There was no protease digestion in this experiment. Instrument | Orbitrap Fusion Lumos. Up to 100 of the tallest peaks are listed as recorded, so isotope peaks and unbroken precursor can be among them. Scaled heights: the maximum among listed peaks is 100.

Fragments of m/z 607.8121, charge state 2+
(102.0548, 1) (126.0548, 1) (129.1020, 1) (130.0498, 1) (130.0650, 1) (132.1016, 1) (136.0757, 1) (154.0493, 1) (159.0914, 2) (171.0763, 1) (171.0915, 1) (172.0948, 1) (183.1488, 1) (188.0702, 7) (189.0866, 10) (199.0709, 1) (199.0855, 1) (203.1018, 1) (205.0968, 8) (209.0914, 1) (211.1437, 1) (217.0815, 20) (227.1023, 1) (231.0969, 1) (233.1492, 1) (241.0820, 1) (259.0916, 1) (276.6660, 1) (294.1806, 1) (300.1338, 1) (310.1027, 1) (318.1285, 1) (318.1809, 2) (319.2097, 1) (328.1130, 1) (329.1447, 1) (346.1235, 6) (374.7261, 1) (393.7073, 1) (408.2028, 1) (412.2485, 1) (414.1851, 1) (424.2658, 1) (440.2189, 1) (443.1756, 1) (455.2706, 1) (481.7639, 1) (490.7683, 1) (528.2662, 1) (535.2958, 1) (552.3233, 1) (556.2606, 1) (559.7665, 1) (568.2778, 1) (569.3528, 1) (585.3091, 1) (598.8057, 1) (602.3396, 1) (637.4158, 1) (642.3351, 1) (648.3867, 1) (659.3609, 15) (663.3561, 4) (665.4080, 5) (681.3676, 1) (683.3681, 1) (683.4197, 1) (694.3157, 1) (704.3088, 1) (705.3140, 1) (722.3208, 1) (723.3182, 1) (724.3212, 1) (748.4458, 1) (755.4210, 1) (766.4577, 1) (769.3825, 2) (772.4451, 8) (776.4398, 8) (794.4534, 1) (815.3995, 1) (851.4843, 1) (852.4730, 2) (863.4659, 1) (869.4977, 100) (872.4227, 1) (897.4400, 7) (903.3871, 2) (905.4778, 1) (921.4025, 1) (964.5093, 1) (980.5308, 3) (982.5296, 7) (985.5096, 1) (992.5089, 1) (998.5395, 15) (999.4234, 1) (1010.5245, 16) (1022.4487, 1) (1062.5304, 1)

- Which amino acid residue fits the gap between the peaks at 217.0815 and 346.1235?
  The residue mass of glutamate (E) is 129.0426, which matches the gap of 129.0420.

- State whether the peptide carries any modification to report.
  Negative.

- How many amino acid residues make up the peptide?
  It contains 10 residues.

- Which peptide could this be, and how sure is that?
    SEEPLGRQLW 99%

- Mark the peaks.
  y1 +W at 205.10 | y2 +L at 318.18 | y4 +RQ at 602.34 | y5 +G at 659.36 | y6 +L at 772.45 | y7 +P at 869.50 | y8 +E at 998.54 | b2 +SE at 217.08 | b3 +E at 346.12 | b4 +P at 443.18 | b5 +L at 556.26 | b7 +GR at 769.38 | b8 +Q at 897.44 | b9 +L at 1010.52 | y4-NH3 at 585.31 | y5-NH3 at 642.34 | y6-NH3 at 755.42 | y7-NH3 at 852.47 | y8-H2O at 980.53 | y8-H2O++ at 490.77 | b2-H2O at 199.07 | b3-H2O at 328.11 | b8-H2O++ at 440.22 | b9-H2O at 992.51 | a2 at 189.09 | a3 at 318.13 | a5 at 528.27 | a9 at 982.53 | precursor-H2O++ at 598.81 | int. PL-CO at 183.15 | int. EP-H2O at 209.09 | int. PL at 211.14 | int. EP at 227.10 | int. EE-CO at 231.10 | int. EE-H2O at 241.08 | int. EE at 259.09 | int. PLGR at 424.27 | int. LGRQ at 455.27 | int. PLGRQ at 552.32 | int. PLGRQL at 665.41 | E immonium at 102.05 | W immonium at 159.09

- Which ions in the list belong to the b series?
  b2, b3, b4, b5, b7, b8 and b9.

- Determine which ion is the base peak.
  What appears at m/z 869.4977 is y7, namely the last 7 residues (PLGRQLW), charge 1+.

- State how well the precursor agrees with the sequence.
  Compared with the calculated m/z (607.8118), the error amounts to +0.4 ppm.